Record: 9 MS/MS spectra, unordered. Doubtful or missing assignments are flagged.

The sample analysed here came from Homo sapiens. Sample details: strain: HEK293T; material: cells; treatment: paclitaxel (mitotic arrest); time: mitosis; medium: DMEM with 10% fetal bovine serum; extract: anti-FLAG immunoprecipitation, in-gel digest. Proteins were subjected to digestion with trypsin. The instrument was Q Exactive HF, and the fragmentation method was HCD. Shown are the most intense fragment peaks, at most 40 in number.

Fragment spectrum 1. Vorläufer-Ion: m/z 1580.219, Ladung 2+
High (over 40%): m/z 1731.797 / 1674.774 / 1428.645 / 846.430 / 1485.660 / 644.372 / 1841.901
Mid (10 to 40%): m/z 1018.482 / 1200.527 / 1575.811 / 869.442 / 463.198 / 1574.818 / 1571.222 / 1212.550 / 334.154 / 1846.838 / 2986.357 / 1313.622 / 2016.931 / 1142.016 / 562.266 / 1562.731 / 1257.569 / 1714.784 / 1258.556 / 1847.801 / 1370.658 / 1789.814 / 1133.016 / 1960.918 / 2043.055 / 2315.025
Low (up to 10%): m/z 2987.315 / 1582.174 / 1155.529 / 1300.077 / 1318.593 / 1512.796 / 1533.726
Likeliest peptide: FWEVISDEHGIDPTGTYH[+57.0215]GDSDLQLDR (30%) / FWEVISDEHGID[+57.0215]PTGTYHGDSDLQLDR (30%) / FWEVISDEH[+57.0215]GIDPTGTYHGDSDLQLDR (5%) / anything else (35%)
Labelled peaks under the best match: 334.154 = b2+, 463.198 = b3+, 562.266 = b4+, 644.372 = y5+, 846.430 = y7+, 1018.482 = y9+, 1133.016 = y20-H2O++, 1142.016 = y20++, 1200.527 = b10+, 1212.550 = y10+, 1258.556 = b22++, 1313.622 = b11+, 1428.645 = b12+, 1571.222 = prec-H2O++, 1714.784 = y15-NH3+, 1731.797 = y15+, 1846.838 = y16+, 2016.931 = y18+

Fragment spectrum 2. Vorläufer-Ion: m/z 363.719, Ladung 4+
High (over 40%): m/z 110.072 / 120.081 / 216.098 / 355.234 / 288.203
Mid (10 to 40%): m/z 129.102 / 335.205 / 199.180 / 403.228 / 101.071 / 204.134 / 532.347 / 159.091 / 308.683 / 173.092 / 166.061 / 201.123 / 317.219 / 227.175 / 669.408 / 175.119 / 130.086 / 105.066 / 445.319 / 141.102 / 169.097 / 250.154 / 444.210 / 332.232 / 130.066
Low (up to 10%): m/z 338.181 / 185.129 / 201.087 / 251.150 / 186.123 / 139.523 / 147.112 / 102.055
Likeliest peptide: SQLDIIIHSLK[+57.0215]K (75%) / anything else (25%)
Labelled peaks: 101.071 = imm. Q, 110.072 = imm. H, 129.102 = y1-H2O+, 130.086 = y1-NH3+, 147.112 = y1+, 216.098 = b2+, 332.232 = y2+, 335.205 = y5++, 338.181 = internal IHS, 444.210 = b4+, 445.319 = y3+, 532.347 = y4+, 669.408 = y5+

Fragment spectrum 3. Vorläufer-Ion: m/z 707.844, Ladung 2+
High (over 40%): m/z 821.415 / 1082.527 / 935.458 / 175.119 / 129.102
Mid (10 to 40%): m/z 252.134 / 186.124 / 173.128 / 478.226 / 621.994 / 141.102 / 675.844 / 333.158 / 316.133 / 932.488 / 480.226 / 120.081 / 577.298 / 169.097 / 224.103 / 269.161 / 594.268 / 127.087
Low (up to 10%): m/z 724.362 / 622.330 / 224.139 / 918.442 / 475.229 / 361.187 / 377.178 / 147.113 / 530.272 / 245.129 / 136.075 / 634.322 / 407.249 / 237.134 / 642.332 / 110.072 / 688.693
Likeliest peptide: M[+15.9949]K[+57.0215]FNPFVTSDR (45%) / [+57.0215]-M[+15.9949]KFNPFVTSDR (30%) / anything else (25%)
Labelled peaks under the best match: 120.081 = imm. F, 175.119 = y1+, 245.129 = internal PF, 269.161 = b2-CH4SO+, 316.133 = b2-NH3+, 333.158 = b2+, 377.178 = y3+, 478.226 = y4+, 480.226 = b3+, 530.272 = b4-CH4SO+, 577.298 = y5+, 594.268 = b4+, 634.322 = y10++, 675.844 = prec-CH4SO++, 724.362 = y6+, 821.415 = y7+, 918.442 = y8-NH3+, 935.458 = y8+, 1082.527 = y9+

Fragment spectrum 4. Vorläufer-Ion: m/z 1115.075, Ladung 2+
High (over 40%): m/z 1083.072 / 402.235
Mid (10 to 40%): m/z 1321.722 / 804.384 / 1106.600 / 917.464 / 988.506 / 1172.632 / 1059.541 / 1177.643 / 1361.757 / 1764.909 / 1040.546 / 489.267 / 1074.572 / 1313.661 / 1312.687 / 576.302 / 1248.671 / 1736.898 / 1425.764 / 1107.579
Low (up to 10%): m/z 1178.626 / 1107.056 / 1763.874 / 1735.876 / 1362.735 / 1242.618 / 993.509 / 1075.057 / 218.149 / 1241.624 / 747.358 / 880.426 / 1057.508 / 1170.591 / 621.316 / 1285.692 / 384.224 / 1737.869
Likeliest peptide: [+57.0215]-M[+15.9949]RYVASYLLAALGGNSSPSAK (65%) / anything else (35%)
Labelled peaks: 218.149 = y2+, 384.224 = y4-H2O+, 402.235 = y4+, 489.267 = y5+, 576.302 = y6+, 621.316 = b10++, 747.358 = y8+, 804.384 = y9+, 880.426 = b7-CH4SO+, 917.464 = y10+, 988.506 = y11+, 993.509 = b8-CH4SO+, 1057.508 = b8+, 1059.541 = y12+, 1083.072 = prec-CH4SO++, 1106.600 = b9-CH4SO+, 1170.591 = b9+, 1172.632 = y13+, 1241.624 = b10+, 1242.618 = b10+ M+1, 1248.671 = b11-CH4SO+, 1285.692 = y14+, 1312.687 = b11+, 1361.757 = b12-CH4SO+, 1425.764 = b12+

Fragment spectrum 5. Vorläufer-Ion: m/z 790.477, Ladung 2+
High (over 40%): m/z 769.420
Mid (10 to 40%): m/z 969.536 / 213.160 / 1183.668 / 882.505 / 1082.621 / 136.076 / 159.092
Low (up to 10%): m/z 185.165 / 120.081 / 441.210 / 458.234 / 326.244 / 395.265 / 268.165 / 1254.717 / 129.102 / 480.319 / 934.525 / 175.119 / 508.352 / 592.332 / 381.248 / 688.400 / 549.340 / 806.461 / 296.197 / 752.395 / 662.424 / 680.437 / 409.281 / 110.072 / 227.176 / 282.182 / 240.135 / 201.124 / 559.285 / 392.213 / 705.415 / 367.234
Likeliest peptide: VLLATLSIPITPE[+57.0215]R (75%) / anything else (25%)
Labelled peaks: 175.119 = y1+, 185.165 = a2+, 201.124 = internal LS, 213.160 = b2+, 227.176 = internal LL, 326.244 = b3+, 441.210 = y3-NH3+, 458.234 = y3+, 480.319 = b5-H2O+, 559.285 = y4+, 592.332 = y10++, 680.437 = b7-H2O+, 752.395 = y6-NH3+, 769.420 = y6+, 882.505 = y7+, 969.536 = y8+, 1082.621 = y9+, 1183.668 = y10+

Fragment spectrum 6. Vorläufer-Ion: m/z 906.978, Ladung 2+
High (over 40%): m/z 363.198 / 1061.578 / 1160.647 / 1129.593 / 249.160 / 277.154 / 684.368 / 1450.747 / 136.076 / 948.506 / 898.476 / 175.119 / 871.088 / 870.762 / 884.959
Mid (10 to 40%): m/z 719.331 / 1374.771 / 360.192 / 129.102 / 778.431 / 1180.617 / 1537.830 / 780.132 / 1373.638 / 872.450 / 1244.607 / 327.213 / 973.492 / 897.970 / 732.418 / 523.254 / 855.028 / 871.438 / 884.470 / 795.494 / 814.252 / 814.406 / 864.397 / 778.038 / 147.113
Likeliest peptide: IGRIEDVTPIPSD[+57.0215]STR (70%) / anything else (30%)
Labelled peaks: 175.119 = y1+, 327.213 = b3+, 363.198 = y3+, 684.368 = b6+, 719.331 = y6+, 814.406 = y7-H2O+, 884.470 = b8+, 897.970 = prec-H2O++, 1129.593 = y10+, 1244.607 = y11+, 1373.638 = y12+, 1450.747 = b13+

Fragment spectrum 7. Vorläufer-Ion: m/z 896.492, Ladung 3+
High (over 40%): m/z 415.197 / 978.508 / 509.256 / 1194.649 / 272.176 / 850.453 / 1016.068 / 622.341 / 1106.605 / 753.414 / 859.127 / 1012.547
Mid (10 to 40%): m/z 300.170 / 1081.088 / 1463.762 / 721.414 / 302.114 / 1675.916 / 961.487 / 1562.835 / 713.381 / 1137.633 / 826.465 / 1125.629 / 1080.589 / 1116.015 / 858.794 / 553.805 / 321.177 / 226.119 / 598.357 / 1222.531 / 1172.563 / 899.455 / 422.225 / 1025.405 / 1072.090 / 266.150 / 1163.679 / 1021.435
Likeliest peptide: IWDLEGK[+57.0215]IIVDELKQEVISTSSK (70%) / anything else (30%)
Labelled peaks: 272.176 = a2+, 300.170 = b2+, 302.114 = internal WD, 321.177 = y3+, 415.197 = b3+, 422.225 = y4+, 509.256 = y5+, 553.805 = y10++, 622.341 = y6+, 721.414 = y7+, 850.453 = y8+, 858.794 = y22+++, 859.127 = y22+++ M+1, 899.455 = b7+, 961.487 = y9-NH3+, 978.508 = y9+, 1012.547 = b8+, 1016.068 = y18++, 1072.090 = y19-NH3++, 1080.589 = y19++, 1081.088 = b18-H2O++, 1106.605 = y10+, 1125.629 = b9+, 1194.649 = y21++, 1463.762 = y13+, 1562.835 = y14+, 1675.916 = y15+

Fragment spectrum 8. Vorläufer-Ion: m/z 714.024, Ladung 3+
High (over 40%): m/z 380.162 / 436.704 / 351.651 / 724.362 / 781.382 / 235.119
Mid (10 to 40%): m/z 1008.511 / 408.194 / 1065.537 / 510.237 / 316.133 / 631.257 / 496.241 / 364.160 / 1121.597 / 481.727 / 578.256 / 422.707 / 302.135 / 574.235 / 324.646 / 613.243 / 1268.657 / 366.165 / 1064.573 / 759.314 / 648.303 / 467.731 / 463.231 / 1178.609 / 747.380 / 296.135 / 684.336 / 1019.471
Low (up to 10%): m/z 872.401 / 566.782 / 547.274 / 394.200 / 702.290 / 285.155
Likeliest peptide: HPDSH[+57.0215]QLFIGNLPHEVDK (25%) / HPD[+57.0215]SHQLFIGNLPHEVDK (10%) / anything else (65%)
Labelled peaks under the best match: 235.119 = b2+, 285.155 = internal IGN, 316.133 = b5++, 364.160 = internal PHE, 380.162 = b6++, 436.704 = b7++, 463.231 = internal PHEV, 467.731 = y8-NH3++, 496.241 = y9-NH3++, 510.237 = b8++, 566.782 = b9++, 578.256 = internal PHEVD, 613.243 = b5-H2O+, 631.257 = b5+, 724.362 = y6+, 759.314 = b6+, 872.401 = b7+, 1008.511 = y9+, 1019.471 = b8+, 1121.597 = y10+, 1268.657 = y11+

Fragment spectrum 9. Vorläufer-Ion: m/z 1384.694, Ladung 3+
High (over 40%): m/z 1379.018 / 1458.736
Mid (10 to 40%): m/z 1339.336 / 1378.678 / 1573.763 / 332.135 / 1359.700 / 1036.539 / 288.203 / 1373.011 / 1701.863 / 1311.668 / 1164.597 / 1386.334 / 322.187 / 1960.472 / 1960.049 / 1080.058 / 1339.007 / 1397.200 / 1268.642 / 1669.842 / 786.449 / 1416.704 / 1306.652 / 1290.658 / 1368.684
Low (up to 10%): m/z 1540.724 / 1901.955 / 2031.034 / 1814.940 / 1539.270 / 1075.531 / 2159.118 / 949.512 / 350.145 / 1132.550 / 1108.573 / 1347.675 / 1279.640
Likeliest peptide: HPDSHQLFIGNLPH[+57.0215]EVDKSELKDFFQSYGNVVELR (20%) / HPDSHQLFIGNLPHEVD[+57.0215]KSELKDFFQSYGNVVELR (10%) / HPDSHQLFIGNLPHE[+57.0215]VDKSELKDFFQSYGNVVELR (5%) / anything else (65%)
Labelled peaks under the best match: 288.203 = y2+, 332.135 = b3-H2O+, 350.145 = b3+, 786.449 = y7+, 949.512 = y8+, 1036.539 = y9+, 1075.531 = b9+, 1080.058 = y18++, 1132.550 = b10+, 1164.597 = y10+, 1306.652 = y33+++, 1311.668 = y11+, 1339.007 = y34+++, 1339.336 = y34+++ M+1, 1347.675 = b23++, 1378.678 = prec-H2O+++, 1379.018 = prec-NH3+++, 1397.200 = y23++, 1458.736 = y12+, 1539.270 = y26++, 1573.763 = y13+, 1701.863 = y14+, 1814.940 = y15+, 1901.955 = y32++, 2031.034 = y17+, 2159.118 = y18+